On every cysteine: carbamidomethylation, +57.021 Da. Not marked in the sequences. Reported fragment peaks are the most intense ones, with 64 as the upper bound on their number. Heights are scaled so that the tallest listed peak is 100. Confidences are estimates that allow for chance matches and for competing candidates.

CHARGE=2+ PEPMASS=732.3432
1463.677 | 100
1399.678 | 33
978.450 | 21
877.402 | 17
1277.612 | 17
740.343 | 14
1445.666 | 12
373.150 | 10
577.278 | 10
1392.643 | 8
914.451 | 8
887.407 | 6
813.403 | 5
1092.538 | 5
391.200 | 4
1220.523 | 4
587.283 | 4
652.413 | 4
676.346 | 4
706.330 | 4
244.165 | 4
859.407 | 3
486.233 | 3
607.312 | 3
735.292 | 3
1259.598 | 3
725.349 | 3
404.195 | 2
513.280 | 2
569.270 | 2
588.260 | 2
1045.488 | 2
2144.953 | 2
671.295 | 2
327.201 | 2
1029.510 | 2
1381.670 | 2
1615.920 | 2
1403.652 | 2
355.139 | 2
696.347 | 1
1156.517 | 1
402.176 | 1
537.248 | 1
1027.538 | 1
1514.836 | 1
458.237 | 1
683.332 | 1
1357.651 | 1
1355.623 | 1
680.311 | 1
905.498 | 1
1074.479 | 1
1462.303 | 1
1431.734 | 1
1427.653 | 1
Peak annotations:
244.165: y2 +PK
391.200: y3 +M(+15.99)
577.278: y4 +W
740.343: y5 +Y
877.402: y6 +H
978.450: y7 +T
1277.612: y9 +WL
1392.643: y10 +D
373.150: b3 +ADW
486.233: b4 +L
587.283: b5 +T
887.407: b7 +HY
537.248: b8^2 +W
1220.523: b9 +M(+15.99)
327.201: y3-64
513.280: y4-64
676.346: y5-64
813.403: y6-64
914.451: y7-64
1027.538: y8-64
1259.598: y9-18
355.139: b3-18
569.270: b5-18
706.330: b6-18
1156.517: b9-64
458.237: a4
859.407: a7
1463.677: p
402.176: internal THY
588.260: internal THYW
Plausible peptides:
1) ADWLTHYWM(+15.99)PK 99%
Mods: oxidation on M9 | Formula: C70H94N16O17S | Calculated mass: 1462.6704 Da | Error: +1.0 ppm | Cleavages seen: 9 of 10 | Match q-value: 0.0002 | Source protein: Asparagine synthetase [glutamine-hydrolyzing] (Asns, Q61024) | Residues: 530-540 | Organism: Mus musculus | Stretches of unproven order: P10-K11

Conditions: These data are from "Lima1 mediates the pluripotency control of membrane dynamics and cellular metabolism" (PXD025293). Organism: Mus musculus. Sample conditions: treatment: proximity-dependent biotinylation of Lima1 interactors; extract: anti-biotin antibody enrichment of biotinylated peptides. Proteins were proteolysed with trypsin. Which instrument? timsTOF Pro. Fragment m/z values are singly charged equivalents where a charge could be assigned, and as recorded otherwise.